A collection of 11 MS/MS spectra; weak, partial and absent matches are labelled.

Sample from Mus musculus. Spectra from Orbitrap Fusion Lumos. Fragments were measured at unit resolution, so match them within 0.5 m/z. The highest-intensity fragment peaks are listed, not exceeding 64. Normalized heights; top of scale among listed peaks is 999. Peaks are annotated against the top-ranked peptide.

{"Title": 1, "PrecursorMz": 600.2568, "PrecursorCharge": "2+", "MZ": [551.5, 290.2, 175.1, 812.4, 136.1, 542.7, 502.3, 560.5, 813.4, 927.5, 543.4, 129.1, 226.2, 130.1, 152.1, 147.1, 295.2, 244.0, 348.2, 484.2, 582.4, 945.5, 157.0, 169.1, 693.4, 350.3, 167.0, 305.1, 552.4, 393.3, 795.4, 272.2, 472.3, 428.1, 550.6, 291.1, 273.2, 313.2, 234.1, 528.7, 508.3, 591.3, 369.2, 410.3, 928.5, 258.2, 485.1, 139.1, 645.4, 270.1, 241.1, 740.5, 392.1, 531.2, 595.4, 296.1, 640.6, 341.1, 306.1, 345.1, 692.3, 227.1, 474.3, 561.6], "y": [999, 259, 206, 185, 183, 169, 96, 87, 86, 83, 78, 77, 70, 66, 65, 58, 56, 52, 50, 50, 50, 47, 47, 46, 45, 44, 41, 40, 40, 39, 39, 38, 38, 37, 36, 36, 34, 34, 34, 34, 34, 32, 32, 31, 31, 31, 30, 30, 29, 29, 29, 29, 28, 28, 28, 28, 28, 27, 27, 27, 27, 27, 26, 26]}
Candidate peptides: unidentified

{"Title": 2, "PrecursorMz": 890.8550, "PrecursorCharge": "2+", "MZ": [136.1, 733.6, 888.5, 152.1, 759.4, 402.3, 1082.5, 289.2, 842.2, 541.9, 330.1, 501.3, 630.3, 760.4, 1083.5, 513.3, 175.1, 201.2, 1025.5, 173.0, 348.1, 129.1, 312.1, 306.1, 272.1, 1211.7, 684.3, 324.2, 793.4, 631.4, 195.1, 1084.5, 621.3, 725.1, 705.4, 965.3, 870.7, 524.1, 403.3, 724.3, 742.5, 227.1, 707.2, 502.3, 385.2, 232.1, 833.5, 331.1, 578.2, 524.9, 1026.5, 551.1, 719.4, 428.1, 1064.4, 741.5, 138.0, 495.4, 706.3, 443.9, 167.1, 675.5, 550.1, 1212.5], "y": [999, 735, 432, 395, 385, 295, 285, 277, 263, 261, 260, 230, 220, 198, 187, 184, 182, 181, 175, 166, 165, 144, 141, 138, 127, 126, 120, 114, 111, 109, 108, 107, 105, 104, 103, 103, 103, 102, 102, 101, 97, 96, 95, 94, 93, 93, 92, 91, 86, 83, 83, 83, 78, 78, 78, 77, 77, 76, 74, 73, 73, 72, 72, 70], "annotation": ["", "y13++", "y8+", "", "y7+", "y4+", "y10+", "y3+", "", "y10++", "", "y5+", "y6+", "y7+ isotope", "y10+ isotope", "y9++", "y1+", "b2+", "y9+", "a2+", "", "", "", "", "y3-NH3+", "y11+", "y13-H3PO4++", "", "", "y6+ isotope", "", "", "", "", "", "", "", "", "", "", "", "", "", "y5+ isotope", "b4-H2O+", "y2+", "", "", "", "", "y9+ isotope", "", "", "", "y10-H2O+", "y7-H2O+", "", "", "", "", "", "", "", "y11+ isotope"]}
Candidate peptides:
  AEDSS(ph)EGHEEEVLGGR	80%
  AEDS(ph)SEGHEEEVLGGR	20%
The fragments leave the site open.
Species: Mus musculus

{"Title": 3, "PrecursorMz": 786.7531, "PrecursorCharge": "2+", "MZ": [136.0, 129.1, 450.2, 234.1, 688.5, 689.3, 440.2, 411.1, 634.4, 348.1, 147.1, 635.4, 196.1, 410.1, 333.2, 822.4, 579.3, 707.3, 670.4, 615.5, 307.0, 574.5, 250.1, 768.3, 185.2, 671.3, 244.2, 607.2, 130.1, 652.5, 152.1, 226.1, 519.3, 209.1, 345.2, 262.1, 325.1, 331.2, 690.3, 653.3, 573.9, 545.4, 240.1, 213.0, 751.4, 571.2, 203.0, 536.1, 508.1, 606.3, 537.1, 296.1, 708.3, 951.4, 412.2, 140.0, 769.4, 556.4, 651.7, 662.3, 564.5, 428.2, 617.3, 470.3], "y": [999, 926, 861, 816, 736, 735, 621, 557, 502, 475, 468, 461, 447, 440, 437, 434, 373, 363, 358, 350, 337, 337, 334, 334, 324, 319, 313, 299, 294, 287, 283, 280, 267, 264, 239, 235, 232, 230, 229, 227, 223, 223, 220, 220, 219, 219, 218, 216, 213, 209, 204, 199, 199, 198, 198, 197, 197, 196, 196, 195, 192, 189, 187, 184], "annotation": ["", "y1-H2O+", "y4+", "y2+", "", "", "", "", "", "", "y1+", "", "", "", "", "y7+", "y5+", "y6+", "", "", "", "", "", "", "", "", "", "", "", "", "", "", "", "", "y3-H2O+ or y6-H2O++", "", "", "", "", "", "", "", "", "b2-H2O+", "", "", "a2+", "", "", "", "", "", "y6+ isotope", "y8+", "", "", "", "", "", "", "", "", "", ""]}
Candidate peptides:
  ETS(ph)S(ph)GEDQESESK	35%
  ET(ph)S(ph)SGEDQESESK	35%
  ET(ph)SS(ph)GEDQESESK	30%
The fragments leave the site open.
Species: Mus musculus

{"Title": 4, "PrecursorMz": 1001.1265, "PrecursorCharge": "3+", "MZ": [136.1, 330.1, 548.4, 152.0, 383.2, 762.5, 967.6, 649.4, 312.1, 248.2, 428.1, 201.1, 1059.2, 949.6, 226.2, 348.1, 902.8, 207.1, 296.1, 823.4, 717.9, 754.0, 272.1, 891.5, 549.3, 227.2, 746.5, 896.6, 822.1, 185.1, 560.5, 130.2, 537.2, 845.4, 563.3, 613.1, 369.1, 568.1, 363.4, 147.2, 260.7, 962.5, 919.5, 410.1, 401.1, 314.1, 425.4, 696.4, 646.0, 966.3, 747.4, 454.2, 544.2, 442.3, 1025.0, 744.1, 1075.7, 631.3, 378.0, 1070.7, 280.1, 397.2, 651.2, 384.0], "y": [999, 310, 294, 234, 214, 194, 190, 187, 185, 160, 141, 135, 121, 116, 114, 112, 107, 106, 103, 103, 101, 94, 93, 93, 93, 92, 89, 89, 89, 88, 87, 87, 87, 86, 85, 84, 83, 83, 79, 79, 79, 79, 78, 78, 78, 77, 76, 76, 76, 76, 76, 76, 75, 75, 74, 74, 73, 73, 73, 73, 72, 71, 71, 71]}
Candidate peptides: no peptide assigned

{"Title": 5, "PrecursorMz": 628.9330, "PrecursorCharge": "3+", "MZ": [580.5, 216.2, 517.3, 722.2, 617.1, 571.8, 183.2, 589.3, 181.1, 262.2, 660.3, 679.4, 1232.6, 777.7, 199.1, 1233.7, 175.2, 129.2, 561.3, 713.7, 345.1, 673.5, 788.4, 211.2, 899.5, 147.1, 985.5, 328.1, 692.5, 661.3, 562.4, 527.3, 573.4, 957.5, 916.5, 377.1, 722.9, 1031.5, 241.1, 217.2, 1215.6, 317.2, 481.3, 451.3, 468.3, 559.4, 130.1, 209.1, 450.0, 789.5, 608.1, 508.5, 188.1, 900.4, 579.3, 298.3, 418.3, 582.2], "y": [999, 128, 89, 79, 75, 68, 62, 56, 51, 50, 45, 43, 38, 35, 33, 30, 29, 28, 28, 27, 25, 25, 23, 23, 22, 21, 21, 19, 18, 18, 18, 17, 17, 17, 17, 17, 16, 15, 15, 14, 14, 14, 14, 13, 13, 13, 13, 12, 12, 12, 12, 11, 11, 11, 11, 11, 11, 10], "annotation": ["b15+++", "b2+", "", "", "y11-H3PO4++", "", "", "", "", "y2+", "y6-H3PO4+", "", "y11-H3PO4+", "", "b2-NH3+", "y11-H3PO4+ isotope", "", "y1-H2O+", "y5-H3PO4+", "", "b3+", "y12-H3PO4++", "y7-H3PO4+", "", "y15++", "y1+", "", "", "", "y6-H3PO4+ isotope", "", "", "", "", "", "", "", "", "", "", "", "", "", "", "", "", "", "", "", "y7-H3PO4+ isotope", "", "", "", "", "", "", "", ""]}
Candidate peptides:
  SQEPISNDQKVS(ph)DDDK	80%
  SQEPIS(ph)NDQKVSDDDK	20%
The fragments leave the site open.
Species: Mus musculus

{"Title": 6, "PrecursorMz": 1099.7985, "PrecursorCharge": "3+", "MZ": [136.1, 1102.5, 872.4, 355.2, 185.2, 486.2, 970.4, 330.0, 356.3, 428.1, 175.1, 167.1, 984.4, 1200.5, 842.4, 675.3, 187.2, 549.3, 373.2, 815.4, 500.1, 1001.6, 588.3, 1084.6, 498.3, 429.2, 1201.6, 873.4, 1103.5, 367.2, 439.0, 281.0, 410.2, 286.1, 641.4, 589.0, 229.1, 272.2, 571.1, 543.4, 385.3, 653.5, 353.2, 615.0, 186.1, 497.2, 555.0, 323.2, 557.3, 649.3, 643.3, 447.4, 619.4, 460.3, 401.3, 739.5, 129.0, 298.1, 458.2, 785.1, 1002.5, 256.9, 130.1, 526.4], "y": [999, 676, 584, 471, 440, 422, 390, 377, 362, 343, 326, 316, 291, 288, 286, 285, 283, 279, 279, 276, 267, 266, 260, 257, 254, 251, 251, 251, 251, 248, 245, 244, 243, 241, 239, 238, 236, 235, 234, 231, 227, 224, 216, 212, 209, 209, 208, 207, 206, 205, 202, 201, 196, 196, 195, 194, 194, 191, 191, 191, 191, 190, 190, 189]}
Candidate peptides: no peptide assigned

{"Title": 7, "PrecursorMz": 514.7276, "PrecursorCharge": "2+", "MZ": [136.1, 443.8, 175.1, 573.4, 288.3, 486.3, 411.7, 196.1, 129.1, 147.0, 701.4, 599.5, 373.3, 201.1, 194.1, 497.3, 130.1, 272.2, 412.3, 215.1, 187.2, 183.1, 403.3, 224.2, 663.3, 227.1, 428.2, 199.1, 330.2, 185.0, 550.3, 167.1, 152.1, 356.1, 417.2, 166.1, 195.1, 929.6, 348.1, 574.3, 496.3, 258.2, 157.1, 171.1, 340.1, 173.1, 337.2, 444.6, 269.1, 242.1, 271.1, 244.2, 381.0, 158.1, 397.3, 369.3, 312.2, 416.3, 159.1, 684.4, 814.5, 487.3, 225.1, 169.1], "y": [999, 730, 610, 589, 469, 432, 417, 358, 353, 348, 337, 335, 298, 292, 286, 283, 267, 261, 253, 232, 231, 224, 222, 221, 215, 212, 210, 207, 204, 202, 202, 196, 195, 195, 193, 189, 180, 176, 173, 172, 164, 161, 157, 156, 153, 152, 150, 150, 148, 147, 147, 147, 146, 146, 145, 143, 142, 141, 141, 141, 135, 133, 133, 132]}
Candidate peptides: no confident match

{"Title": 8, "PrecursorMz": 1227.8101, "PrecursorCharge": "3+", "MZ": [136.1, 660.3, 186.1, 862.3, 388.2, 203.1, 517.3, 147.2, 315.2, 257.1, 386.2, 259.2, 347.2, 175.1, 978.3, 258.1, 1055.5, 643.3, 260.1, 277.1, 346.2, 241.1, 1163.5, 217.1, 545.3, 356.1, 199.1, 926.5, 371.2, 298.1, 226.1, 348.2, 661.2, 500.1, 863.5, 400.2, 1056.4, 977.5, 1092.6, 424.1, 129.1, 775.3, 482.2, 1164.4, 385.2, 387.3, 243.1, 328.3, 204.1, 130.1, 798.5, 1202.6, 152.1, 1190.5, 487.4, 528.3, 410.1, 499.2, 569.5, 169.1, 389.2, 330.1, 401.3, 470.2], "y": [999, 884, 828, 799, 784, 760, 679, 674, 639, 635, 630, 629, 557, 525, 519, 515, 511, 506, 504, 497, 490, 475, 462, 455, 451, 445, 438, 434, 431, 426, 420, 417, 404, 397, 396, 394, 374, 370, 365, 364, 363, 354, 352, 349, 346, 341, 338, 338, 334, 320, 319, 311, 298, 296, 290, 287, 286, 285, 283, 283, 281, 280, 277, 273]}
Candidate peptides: none found

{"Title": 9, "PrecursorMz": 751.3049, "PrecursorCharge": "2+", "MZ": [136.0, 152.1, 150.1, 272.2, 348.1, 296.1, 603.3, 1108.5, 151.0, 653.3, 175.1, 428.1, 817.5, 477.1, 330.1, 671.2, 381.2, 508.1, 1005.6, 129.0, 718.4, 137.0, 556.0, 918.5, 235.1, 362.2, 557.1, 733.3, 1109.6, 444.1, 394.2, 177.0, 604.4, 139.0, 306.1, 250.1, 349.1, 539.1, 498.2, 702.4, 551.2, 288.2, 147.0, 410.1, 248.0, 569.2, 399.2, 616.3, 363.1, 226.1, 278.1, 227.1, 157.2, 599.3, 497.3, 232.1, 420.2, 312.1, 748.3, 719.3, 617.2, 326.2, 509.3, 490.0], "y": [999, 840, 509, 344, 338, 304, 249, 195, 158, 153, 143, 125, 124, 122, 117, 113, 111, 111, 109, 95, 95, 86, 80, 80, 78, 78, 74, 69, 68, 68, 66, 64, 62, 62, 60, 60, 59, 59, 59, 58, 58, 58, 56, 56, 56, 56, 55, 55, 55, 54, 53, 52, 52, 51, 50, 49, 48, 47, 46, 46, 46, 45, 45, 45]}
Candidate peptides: no peptide assigned

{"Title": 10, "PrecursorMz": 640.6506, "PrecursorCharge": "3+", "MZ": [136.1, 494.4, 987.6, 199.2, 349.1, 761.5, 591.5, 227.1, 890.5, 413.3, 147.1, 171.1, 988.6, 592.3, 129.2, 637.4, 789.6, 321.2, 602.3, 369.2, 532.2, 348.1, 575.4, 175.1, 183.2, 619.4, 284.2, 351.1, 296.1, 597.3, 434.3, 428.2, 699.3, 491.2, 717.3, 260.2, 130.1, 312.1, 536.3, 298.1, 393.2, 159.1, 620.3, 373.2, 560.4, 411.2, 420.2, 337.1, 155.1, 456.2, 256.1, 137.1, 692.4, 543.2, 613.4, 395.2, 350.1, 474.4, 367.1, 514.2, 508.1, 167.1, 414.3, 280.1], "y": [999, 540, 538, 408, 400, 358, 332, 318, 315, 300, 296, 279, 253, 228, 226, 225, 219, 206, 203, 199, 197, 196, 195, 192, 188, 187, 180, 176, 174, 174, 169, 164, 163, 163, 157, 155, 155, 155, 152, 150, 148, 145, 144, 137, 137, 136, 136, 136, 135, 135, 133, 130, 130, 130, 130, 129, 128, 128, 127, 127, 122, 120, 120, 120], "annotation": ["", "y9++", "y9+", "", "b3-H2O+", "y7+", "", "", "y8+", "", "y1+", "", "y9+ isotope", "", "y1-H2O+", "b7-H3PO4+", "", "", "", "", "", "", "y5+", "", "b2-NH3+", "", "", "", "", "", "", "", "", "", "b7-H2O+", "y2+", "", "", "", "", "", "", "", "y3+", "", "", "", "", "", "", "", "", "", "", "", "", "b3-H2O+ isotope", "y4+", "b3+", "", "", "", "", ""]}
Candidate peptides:
  QAS(ph)PLGTPTPEADTTLLK	70%
  QASPLGT(ph)PTPEADTTLLK	25%
The fragments leave the site open.
Species: Mus musculus

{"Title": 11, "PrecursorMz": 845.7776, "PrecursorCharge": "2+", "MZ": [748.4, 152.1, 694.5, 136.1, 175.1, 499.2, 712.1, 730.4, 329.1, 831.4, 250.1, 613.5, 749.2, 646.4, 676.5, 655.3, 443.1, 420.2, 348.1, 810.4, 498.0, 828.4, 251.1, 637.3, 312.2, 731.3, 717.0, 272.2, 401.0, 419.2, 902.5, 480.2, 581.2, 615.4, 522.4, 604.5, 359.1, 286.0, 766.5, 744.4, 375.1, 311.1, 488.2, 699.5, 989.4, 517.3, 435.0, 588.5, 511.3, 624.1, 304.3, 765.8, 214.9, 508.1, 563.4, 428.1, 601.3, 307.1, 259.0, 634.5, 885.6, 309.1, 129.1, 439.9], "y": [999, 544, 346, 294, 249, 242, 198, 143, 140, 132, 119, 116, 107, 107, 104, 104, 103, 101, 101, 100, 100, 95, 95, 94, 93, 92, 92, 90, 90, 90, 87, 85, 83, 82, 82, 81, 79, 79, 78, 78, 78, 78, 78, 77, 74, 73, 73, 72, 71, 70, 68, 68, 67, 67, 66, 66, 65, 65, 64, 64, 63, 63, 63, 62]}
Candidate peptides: no peptide assigned